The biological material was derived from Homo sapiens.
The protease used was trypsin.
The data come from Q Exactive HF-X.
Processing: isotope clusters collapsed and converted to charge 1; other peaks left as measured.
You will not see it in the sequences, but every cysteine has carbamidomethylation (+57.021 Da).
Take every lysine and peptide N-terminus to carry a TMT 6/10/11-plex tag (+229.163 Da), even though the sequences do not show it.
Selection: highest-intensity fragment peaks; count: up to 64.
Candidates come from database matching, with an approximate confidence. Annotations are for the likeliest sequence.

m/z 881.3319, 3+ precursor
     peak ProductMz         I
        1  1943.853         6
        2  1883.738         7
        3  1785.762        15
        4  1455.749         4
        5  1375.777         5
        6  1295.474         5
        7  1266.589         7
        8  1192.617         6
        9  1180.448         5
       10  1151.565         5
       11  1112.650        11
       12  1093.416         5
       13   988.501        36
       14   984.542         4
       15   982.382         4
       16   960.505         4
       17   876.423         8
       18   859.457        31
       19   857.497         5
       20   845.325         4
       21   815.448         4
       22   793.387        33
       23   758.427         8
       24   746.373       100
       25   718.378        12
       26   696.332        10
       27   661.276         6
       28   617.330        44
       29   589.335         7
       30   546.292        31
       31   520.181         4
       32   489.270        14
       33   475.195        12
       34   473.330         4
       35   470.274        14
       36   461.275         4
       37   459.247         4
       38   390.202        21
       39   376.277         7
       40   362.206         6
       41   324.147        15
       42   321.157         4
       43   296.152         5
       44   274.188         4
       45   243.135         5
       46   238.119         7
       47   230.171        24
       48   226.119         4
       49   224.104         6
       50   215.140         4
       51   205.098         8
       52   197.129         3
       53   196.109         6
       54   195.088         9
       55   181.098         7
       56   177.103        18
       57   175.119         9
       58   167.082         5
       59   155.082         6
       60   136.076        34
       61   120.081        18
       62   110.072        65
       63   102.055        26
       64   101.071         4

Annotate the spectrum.
imm(E) 102.055, imm(H) 110.072, imm(F) 120.081, imm(Y) 136.076, internal-GF-CO 177.103, internal-HG 195.088, internal-GF 205.098, internal-EL-CO 215.140, tag ion 230.171, internal-EL 243.135, internal-WH-CO 296.152, internal-WH 324.147, a1 362.206, b1 390.202, a2 461.275, y4 475.195, b2 489.270, b3 546.292, a4 589.335, b4 617.330, y5 661.276, a5 718.378, b5 746.373, y7-H3PO4 845.325, b6 859.457, a7 960.505, y8-H3PO4 982.382, b7 988.501, b8 1151.565, b9 1266.589, b14-H3PO4 1883.738

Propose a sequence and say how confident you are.
CVGAELEYDS[Phospho]EHS[Phospho]DWHGFD
Confidence: very strong

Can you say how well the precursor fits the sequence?
The m/z should be 881.3309 in theory, so the error is +1.1 ppm.